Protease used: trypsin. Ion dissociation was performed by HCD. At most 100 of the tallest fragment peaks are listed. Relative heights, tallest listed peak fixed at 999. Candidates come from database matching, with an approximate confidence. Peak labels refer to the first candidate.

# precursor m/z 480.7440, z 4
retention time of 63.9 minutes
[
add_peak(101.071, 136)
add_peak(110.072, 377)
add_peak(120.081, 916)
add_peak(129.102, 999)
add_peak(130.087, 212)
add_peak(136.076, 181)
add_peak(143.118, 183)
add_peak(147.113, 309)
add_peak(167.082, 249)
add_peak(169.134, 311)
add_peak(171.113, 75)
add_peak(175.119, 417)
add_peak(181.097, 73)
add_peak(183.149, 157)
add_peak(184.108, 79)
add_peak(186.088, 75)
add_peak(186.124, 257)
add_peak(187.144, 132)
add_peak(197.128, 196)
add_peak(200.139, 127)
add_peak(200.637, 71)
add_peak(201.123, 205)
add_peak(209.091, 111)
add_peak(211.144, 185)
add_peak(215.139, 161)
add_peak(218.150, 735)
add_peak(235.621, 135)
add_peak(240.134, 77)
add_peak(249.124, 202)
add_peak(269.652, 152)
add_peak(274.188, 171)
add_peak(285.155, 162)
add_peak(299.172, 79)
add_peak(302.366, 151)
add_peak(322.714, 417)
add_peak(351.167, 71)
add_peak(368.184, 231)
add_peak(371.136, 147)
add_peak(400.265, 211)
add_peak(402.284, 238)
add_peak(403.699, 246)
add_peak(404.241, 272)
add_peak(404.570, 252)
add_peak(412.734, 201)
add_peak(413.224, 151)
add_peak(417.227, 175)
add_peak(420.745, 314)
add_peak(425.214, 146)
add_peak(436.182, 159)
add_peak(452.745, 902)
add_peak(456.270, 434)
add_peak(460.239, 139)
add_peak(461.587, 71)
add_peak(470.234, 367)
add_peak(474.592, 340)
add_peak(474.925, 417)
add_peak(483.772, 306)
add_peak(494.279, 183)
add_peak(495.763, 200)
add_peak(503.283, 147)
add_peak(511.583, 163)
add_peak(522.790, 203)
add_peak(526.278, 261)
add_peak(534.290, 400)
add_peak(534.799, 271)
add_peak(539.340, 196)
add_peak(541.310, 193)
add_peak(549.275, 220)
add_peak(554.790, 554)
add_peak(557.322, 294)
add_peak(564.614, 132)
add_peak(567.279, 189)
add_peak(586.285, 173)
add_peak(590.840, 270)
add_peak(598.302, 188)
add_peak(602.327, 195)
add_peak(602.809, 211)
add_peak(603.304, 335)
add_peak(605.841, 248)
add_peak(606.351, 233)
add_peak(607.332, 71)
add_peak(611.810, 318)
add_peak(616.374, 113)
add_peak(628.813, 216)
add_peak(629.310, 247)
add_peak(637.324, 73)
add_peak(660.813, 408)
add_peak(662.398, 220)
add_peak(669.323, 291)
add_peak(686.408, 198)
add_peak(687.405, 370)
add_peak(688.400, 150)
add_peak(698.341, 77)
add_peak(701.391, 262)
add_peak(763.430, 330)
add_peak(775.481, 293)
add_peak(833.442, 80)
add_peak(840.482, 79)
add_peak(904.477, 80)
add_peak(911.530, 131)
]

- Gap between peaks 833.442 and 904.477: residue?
  Delta = 71.035; match: alanine (A) (residue mass 71.037).

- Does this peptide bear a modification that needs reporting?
  Yes. Mods: oxidation on M12.

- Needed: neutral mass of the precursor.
  Using (m/z − 1.00728) × 4, the mass is 1918.947 Da.

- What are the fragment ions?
  y1 +R 175.119, y2 +V 274.188, y3 +K 402.284, y4 +H 539.340, y5 +F 686.408, y6 +M(ox) 833.442, y6^2 417.227, y7 +A 904.477, y7^2 452.745, y8^2 +F 526.278, y9^2 +G 554.790, y10^2 +N 611.810, y11^2 +D 669.323, b2 +LG 171.113, b3 +Q 299.172, b5 +NG 470.234, b7 +LD 698.341, y7-CH4SO 840.482, y7-CH4SO^2 420.745, y8-CH4SO^2 494.279, y9-CH4SO^2 522.790, y10-NH3^2 603.304, y11-CH4SO^2 637.324, y11-NH3^2 660.813, a2 143.118, NGL internal 285.155, Imm-Q 101.071, Imm-H 110.072, Imm-F 120.081

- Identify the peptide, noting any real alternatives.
  LGQNGLDNGFAM(ox)FHKVR
Probability: 99%

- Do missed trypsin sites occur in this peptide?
  The sequence shows 1: after K15.

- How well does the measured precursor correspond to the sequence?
  The calculated m/z is 480.7441, so the error is -0.2 ppm.